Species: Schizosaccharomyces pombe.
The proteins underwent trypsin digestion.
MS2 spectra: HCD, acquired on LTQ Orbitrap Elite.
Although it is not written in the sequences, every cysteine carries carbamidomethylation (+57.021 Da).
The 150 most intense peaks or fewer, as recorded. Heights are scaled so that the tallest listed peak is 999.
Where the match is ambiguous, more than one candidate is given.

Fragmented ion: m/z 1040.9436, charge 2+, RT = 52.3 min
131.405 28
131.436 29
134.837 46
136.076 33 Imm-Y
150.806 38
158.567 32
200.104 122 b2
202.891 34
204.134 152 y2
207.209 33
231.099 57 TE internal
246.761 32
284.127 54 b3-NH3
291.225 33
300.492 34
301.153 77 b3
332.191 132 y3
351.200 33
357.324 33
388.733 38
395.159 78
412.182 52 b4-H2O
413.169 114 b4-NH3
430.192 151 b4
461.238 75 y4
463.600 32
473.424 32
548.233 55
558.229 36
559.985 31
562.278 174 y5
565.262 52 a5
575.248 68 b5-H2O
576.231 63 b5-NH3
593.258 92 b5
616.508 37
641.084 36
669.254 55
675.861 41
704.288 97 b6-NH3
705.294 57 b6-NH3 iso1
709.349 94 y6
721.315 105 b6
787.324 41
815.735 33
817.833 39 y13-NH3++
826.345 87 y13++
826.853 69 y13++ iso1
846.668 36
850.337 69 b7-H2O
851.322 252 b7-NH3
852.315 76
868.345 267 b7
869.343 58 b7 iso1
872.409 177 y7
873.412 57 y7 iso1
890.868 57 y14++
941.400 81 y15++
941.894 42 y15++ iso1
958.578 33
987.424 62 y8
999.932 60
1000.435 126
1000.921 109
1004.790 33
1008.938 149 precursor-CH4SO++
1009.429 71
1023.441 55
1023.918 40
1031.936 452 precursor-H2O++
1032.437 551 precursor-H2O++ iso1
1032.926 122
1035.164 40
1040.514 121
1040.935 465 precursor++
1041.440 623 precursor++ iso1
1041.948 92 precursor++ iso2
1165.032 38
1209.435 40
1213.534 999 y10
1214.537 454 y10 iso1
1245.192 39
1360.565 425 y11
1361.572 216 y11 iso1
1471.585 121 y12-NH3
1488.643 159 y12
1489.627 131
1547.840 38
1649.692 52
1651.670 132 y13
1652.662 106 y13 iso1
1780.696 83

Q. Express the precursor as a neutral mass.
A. 2079.873 Da, the result of (m/z minus 1.00728) times 2.

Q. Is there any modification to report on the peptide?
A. Yes, namely oxidation on M7.

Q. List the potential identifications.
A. QATEYQM(ox)PEDYFTEQGK
Estimated confidence: 99%
Alternative assignments: n/a

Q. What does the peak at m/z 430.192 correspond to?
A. The annotation at m/z 430.192 is b4, which stands for the first 4 residues (QATE), charge 1+.